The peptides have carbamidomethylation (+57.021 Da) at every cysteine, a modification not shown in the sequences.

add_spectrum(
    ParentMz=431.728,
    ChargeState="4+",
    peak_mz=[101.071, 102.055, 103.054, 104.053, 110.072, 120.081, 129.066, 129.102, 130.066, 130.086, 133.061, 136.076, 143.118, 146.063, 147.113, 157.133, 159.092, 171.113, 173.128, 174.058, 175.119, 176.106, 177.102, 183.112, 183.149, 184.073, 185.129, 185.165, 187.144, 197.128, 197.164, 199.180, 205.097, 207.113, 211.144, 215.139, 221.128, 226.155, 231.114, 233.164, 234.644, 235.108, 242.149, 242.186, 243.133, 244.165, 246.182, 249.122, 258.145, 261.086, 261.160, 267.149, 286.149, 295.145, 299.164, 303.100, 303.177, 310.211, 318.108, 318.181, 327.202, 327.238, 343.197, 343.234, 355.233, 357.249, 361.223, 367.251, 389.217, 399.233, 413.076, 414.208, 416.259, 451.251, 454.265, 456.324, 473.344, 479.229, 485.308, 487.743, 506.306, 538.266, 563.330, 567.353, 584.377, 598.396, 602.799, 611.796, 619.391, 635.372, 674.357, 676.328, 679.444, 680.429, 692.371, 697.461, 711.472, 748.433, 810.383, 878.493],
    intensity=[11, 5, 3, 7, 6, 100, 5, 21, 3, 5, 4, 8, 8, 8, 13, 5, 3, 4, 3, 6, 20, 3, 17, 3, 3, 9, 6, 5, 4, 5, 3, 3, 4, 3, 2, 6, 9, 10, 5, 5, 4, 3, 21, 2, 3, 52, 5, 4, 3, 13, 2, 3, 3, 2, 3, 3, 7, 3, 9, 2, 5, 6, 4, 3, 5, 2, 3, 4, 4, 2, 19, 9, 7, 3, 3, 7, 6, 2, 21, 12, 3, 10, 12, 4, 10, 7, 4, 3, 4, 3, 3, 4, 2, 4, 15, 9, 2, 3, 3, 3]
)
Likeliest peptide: IAGLFFTFTEEHRR
Estimated probability: 99%
Modified residues: none
Elemental formula: C80H118N22O21
Calculated monoisotopic mass: 1722.8842 Da
Matched intensity: 33%
From protein: E3 ubiquitin-protein ligase TOM1-like (B11B22.010, Q9P4Z1)
Taxon: Neurospora crassa
Annotated peaks: 175.119 y(1), 234.644 y(3)^2, 299.164 y(4)^2, 414.208 y(6)^2, 487.743 y(7)^2, 538.266 y(8)^2, 611.796 y(9)^2, 185.129 b(2), 242.149 b(3), 355.233 b(4), 451.251 y(3)-NH3, 810.383 y(6)-NH3, 479.229 y(7)-NH3^2, 602.799 y(9)-H2O^2, 676.328 y(10)-H2O^2, 157.133 a(2), 327.238 a(4), 318.181 GLF internal, 389.217 AGLF internal, 102.055 imm. E, 110.072 imm. H, 120.081 imm. F

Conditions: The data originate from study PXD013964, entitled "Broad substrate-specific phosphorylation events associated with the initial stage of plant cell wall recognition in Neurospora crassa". Species of origin: Neurospora crassa. Experimental condition: strain: FGSC 2489; genotype: wild type; medium: Vogel's salts, pre-grown on 2% sucrose; treatment: glucomannodextrins; dose: 2 mM; time: 2 minute. The protein sample was treated with trypsin for digestion. Run on Q Exactive.